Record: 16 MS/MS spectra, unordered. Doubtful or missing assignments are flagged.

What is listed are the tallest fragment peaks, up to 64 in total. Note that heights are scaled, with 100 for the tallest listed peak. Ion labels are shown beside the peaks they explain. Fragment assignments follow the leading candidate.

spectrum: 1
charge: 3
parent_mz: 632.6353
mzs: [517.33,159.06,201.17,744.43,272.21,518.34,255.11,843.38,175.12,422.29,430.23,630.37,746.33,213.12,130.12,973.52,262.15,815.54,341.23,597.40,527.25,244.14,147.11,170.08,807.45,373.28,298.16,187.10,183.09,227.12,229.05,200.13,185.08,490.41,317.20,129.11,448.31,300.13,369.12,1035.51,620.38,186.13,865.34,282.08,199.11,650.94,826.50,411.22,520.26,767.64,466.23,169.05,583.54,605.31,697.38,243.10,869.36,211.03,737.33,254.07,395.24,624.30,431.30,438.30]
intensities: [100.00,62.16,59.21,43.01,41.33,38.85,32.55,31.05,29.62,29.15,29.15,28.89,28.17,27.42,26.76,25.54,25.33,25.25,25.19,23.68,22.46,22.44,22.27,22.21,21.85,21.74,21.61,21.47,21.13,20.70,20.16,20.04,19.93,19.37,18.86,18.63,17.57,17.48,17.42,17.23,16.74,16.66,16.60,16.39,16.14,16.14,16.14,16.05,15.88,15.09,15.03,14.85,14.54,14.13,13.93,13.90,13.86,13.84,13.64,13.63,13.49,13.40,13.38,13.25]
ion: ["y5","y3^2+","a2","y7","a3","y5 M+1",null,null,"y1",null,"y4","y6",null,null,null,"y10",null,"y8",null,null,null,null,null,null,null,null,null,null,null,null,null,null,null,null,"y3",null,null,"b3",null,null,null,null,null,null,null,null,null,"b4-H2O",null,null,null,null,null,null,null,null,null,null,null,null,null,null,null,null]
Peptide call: EVAEVS[Phospho]PMSAANISIAAR
Estimated probability: 0.90
Competing matches: EVAEVSPMS[Phospho]AANISIAAR 0.10
These differ only in where the modification sits.
PTMs: phosphorylation on S6
Error: -1.0 ppm
Bond coverage: 9 of 17
Residues the ladder does not order: E1-A3, E4-M8, S9-A10

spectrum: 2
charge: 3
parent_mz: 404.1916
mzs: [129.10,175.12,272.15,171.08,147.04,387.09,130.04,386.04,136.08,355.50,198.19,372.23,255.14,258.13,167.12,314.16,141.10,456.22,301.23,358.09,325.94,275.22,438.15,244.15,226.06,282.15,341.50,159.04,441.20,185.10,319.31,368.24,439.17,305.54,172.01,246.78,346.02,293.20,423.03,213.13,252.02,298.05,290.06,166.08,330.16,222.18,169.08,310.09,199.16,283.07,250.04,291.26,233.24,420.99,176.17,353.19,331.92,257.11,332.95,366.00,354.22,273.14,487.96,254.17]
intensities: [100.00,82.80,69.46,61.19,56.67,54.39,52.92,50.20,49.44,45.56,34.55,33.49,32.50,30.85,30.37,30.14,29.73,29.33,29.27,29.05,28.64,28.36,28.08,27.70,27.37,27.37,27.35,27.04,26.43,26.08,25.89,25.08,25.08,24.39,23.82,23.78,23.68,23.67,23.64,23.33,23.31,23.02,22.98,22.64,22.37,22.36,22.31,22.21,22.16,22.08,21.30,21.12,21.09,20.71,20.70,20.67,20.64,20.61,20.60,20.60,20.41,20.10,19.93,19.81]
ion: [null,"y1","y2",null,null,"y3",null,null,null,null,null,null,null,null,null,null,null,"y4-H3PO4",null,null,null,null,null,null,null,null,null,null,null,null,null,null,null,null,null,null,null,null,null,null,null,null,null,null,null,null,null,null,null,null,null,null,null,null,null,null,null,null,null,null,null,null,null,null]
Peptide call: [Acetyl]-VSRKGSS[Phospho]DPR
Estimated probability: 0.45
Competing matches: [Acetyl]-VSRKGS[Phospho]SDPR 0.40; something unlisted 0.15
These differ only in where the modification sits.

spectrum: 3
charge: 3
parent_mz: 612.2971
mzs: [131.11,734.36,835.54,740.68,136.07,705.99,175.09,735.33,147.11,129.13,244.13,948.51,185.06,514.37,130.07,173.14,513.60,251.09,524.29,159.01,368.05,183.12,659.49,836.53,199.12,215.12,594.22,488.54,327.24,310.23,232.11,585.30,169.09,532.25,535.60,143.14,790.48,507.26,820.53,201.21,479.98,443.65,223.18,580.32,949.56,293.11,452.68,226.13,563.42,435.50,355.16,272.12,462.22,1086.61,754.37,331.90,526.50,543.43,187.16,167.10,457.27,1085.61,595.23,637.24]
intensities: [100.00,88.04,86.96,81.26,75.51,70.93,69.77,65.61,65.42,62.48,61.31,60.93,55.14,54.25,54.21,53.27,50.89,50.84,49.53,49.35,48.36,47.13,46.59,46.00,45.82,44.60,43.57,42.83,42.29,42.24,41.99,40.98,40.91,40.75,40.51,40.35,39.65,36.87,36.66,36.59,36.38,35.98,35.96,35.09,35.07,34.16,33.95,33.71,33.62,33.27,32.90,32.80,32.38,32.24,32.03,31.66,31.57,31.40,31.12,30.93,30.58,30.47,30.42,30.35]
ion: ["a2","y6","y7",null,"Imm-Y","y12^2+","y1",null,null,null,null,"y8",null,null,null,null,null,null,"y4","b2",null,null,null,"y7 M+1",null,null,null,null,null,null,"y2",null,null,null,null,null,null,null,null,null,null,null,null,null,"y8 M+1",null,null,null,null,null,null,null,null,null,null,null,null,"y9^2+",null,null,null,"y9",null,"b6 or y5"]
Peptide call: SAVS[Phospho]PDLHITPIYEGR
Estimated probability: 0.98
PTMs: phosphorylation on S4
Error: +1.8 ppm
Bond coverage: 9 of 15
Residues the ladder does not order: S1-A2, V3-S4, P5-L7, P11-I12, Y13-E14

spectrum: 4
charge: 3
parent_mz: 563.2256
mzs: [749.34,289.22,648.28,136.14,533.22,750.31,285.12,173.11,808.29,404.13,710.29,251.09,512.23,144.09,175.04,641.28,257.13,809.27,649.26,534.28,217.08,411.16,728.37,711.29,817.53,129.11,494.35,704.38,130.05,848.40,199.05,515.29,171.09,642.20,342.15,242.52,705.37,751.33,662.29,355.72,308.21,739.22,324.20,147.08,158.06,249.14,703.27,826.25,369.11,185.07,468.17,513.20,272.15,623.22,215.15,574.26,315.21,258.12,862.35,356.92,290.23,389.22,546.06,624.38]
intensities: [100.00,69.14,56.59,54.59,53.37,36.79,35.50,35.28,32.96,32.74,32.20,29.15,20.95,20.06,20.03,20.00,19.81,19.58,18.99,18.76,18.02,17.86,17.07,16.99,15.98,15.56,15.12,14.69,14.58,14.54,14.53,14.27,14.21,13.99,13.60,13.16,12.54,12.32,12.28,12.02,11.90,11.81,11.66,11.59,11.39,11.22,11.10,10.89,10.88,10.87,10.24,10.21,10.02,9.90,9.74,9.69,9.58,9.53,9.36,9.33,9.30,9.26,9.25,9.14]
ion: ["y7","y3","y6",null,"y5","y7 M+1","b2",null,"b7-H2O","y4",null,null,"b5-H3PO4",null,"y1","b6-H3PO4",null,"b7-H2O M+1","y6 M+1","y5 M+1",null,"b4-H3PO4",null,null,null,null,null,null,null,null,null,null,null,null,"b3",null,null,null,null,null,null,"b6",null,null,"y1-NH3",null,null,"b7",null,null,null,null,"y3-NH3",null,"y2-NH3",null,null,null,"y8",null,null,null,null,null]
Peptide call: HFGS[Phospho]TESITDEDGGR
Estimated probability: 0.70
Competing matches: HFGST[Phospho]ESITDEDGGR 0.25
These differ only in where the modification sits.

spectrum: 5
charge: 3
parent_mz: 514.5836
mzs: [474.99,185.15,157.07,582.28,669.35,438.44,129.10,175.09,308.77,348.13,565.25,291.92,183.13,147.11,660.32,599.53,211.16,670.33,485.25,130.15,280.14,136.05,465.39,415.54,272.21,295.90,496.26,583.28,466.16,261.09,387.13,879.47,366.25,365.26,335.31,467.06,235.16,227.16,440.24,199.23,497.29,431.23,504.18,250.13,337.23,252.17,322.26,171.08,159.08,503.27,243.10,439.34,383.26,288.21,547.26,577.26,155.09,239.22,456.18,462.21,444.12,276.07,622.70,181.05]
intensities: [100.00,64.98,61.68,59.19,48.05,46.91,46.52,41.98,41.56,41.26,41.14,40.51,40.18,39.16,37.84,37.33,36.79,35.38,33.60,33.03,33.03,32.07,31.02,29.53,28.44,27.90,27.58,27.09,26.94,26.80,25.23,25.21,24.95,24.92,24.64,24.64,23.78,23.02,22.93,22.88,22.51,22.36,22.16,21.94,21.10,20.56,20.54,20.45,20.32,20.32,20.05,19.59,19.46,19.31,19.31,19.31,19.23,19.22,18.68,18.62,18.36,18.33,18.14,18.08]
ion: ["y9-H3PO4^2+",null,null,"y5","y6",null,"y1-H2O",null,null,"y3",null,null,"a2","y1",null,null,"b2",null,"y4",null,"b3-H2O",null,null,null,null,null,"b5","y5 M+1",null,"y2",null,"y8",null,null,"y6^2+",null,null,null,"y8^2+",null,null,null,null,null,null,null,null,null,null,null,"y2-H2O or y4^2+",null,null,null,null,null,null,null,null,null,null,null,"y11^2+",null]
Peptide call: LPSPTS[Phospho]PLSPHSNK
Estimated probability: 0.60
Competing matches: LPS[Phospho]PTSPLSPHSNK 0.35
These differ only in where the modification sits.

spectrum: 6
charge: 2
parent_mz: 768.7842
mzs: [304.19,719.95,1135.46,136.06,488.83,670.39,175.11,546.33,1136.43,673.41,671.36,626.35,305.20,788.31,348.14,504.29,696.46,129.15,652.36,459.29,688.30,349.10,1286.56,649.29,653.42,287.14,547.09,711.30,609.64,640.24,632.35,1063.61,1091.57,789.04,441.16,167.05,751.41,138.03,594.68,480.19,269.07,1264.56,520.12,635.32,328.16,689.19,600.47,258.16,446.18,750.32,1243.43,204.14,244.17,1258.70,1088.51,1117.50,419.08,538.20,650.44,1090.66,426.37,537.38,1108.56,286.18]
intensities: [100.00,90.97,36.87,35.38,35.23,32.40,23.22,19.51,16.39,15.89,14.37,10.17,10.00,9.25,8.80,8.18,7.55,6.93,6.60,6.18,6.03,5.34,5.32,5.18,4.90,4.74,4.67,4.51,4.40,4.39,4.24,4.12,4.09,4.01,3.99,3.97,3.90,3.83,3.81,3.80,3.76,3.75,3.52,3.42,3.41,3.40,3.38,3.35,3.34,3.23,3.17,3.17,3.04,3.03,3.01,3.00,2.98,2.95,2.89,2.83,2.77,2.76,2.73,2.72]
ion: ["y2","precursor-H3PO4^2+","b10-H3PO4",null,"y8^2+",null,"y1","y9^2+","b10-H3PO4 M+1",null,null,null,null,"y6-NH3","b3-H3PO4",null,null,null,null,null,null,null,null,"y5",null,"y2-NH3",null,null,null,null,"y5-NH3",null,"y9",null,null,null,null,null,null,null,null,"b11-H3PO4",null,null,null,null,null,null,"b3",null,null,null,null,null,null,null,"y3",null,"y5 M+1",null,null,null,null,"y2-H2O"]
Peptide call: YS[Phospho]DDGNRETDER
Estimated probability: 0.99
PTMs: phosphorylation on S2
Error: +0.8 ppm
Bond coverage: 6 of 11
Residues the ladder does not order: Y1-D3, G5-R7, E8-T9

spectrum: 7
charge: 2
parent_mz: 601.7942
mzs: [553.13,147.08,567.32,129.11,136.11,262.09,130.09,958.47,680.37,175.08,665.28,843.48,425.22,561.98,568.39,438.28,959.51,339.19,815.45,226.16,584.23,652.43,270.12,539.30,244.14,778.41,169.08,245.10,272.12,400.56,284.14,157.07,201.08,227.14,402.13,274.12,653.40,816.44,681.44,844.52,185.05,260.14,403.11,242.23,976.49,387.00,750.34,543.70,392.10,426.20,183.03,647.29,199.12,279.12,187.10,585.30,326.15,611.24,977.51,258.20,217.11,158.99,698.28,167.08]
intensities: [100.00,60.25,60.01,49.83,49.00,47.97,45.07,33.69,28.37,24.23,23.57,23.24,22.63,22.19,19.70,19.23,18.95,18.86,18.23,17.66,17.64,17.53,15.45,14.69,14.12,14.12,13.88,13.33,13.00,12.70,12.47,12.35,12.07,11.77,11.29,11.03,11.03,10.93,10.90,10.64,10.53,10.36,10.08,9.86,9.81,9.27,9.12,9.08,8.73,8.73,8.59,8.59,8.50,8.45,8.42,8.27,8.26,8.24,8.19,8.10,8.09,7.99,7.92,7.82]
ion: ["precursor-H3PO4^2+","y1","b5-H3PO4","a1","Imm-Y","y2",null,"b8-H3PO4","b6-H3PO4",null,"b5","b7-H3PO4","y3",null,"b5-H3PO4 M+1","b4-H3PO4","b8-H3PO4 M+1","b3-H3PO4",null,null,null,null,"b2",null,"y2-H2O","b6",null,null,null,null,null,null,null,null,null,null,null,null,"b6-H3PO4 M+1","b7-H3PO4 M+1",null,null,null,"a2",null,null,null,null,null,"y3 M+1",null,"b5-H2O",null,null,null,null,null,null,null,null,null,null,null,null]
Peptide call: RLS[Phospho]VEIYDK
Estimated probability: 0.99
PTMs: phosphorylation on S3
Error: -0.5 ppm
Bond coverage: 5 of 8
Residues the ladder does not order: R1-L2, S3-E5

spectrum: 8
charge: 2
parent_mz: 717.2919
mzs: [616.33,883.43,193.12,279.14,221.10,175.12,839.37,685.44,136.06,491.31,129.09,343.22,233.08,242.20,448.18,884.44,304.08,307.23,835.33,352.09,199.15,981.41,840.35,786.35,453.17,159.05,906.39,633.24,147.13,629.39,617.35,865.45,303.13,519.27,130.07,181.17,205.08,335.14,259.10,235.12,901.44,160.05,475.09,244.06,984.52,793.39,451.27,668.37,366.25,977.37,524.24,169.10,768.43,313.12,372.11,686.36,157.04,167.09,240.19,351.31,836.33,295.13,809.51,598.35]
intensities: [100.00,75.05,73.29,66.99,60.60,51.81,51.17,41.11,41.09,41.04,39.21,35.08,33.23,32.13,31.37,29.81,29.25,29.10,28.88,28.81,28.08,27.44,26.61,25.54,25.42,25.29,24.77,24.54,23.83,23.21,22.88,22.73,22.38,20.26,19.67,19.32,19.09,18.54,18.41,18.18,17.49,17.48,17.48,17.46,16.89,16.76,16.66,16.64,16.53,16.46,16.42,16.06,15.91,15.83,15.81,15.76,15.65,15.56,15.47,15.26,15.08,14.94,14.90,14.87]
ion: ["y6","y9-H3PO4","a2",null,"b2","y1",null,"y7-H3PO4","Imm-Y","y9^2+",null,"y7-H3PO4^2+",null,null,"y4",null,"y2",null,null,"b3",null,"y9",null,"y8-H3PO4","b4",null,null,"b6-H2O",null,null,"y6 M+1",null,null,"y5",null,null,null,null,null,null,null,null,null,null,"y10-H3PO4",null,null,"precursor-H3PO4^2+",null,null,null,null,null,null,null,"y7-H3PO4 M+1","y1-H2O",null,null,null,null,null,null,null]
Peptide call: GYMTPTS[Phospho]PAGSER
Estimated probability: 0.95
PTMs: phosphorylation on S7
Error: -0.1 ppm
Bond coverage: 8 of 12
Residues the ladder does not order: G1-Y2, P5-S7, G10-S11

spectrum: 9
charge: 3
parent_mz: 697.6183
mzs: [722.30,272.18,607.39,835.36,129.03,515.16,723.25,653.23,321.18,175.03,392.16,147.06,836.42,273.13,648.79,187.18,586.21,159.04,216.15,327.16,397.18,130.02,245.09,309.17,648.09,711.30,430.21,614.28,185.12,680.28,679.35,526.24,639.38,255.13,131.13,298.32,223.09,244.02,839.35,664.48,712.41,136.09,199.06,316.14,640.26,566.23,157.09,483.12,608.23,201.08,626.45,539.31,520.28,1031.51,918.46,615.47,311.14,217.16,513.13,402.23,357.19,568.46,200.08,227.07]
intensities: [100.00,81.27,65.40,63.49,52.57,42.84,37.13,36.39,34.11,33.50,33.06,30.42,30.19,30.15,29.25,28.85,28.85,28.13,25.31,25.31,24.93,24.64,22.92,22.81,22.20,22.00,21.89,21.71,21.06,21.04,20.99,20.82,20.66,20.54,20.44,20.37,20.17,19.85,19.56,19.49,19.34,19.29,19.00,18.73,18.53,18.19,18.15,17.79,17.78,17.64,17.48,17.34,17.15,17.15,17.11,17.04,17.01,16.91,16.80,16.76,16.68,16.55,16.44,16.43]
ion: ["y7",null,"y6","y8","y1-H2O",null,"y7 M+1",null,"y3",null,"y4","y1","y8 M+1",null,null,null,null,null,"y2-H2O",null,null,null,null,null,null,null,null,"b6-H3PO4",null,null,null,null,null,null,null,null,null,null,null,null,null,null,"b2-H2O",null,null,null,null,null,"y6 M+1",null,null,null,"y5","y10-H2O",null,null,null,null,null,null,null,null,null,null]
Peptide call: ESQES[Phospho]ADQSDVIDSQASSK
Estimated probability: 0.55
Competing matches: ESQESADQS[Phospho]DVIDSQASSK 0.30; ES[Phospho]QESADQSDVIDSQASSK 0.15
These differ only in where the modification sits.

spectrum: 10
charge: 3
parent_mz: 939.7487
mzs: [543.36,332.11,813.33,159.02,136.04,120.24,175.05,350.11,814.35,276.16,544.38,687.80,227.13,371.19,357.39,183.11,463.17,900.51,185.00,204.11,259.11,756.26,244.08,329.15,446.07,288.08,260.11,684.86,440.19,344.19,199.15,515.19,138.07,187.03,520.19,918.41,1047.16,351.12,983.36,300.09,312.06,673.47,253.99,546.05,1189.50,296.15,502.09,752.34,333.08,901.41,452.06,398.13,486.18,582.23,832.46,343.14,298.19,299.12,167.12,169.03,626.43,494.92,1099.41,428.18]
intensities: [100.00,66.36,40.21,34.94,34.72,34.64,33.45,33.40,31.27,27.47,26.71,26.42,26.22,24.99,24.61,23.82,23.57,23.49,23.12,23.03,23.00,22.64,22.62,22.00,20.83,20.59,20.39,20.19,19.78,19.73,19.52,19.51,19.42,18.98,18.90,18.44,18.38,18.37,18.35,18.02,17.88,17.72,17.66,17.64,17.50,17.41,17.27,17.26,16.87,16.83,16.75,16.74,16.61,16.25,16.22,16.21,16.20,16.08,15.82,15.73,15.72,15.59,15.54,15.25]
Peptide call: unidentified

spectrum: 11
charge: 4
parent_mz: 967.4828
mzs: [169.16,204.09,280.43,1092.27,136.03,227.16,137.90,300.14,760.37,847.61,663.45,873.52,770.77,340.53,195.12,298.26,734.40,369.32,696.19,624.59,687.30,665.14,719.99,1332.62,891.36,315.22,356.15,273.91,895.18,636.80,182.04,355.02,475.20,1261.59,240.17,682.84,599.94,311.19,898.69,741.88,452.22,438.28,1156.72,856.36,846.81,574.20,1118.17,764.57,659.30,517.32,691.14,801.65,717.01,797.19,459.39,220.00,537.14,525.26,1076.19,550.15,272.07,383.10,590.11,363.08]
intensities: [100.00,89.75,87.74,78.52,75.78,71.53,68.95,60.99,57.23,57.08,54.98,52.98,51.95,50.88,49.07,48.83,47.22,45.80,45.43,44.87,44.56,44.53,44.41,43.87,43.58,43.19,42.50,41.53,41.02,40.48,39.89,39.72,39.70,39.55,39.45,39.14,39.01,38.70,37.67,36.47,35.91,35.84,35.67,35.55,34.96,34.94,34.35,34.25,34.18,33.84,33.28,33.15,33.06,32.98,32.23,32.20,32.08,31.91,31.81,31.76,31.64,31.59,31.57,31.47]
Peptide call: no peptide assigned

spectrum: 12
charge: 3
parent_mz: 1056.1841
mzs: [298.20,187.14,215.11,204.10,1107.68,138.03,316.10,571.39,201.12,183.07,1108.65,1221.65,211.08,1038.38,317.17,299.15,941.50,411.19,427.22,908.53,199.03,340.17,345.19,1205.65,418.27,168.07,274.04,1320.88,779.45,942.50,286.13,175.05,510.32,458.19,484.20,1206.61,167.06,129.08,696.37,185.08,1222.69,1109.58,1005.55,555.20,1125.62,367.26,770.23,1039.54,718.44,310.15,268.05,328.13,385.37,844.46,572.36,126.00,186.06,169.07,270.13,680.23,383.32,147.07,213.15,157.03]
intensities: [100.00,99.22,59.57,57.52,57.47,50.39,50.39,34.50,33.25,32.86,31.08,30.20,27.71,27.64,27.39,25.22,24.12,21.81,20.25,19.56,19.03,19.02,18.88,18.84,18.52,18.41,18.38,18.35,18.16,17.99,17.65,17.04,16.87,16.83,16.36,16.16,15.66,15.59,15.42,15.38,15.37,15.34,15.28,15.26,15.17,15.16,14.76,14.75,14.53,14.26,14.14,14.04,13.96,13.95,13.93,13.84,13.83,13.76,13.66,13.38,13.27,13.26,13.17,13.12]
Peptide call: no peptide assigned

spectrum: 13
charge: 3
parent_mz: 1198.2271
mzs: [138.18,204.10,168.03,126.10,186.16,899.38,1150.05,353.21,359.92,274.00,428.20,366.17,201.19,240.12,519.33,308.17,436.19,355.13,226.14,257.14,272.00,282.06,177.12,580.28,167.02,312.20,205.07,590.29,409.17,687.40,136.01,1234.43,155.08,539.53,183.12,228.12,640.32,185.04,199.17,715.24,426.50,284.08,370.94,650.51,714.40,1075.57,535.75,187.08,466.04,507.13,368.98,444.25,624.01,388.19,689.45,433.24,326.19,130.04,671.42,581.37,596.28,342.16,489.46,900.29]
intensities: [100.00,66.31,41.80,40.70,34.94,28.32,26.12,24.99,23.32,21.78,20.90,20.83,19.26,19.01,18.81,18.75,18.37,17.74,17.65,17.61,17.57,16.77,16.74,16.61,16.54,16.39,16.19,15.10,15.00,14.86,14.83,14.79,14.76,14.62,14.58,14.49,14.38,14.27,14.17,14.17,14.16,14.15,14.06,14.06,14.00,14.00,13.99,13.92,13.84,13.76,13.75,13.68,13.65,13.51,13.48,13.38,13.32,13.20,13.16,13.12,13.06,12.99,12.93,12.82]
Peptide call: none found

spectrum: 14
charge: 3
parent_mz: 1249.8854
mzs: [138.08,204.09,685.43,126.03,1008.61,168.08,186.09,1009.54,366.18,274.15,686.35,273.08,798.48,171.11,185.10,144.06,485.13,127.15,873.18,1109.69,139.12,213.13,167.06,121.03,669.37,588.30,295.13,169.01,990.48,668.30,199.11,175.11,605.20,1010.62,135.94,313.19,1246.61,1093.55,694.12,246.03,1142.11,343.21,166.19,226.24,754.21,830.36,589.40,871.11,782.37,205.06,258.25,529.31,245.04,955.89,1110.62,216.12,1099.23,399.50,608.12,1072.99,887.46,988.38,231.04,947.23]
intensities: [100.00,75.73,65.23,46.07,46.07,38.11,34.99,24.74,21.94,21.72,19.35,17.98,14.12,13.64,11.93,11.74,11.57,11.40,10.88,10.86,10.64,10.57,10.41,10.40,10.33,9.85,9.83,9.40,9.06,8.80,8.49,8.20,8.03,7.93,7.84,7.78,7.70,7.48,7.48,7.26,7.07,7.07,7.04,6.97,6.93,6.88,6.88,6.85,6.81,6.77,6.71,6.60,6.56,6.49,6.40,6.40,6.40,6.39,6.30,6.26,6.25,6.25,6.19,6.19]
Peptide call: none found

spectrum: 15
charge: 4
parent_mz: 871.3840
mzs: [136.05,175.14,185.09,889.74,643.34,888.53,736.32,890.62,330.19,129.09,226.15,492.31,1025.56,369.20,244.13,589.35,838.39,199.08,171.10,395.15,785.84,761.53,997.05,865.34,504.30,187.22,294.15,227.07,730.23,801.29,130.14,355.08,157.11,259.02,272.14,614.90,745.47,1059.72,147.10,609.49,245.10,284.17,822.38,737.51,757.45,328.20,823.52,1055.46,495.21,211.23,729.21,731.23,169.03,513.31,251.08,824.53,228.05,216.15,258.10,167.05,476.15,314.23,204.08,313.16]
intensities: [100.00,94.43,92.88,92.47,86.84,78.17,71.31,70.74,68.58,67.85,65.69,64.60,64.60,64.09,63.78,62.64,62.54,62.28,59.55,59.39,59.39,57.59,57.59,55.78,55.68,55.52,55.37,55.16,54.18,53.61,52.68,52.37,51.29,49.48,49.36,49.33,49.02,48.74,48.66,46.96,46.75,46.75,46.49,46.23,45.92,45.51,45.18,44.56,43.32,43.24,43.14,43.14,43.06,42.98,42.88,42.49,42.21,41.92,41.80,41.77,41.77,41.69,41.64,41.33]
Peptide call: unidentified

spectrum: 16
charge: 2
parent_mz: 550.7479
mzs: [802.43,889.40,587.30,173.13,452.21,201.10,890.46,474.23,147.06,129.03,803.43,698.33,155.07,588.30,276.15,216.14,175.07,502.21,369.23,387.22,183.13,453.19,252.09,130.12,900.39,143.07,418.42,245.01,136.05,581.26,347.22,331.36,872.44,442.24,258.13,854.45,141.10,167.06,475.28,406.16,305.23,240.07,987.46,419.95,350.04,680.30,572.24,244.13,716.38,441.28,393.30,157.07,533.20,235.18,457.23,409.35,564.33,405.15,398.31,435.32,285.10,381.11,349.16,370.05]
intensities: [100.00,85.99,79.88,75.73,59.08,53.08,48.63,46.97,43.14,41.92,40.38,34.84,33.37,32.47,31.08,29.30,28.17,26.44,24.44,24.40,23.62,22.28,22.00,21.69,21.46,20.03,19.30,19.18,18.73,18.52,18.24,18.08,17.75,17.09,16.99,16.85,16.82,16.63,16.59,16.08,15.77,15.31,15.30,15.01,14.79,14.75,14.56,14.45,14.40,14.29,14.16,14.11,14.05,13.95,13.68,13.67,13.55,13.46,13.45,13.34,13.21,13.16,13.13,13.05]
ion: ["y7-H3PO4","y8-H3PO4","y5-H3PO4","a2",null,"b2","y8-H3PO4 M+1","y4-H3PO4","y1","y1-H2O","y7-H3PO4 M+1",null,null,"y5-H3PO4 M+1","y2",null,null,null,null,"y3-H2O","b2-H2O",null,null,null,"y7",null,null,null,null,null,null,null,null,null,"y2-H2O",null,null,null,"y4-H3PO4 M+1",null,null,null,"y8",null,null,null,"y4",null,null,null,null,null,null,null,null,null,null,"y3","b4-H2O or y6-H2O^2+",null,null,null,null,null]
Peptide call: LSSQLS[Phospho]EEK
Estimated probability: 0.95
PTMs: phosphorylation on S6
Error: +1.3 ppm
Bond coverage: 6 of 8
Residues the ladder does not order: S3-L5

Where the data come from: Sample: Mus musculus. Measured on Orbitrap Fusion Lumos. Fragment tolerance: 0.5 m/z.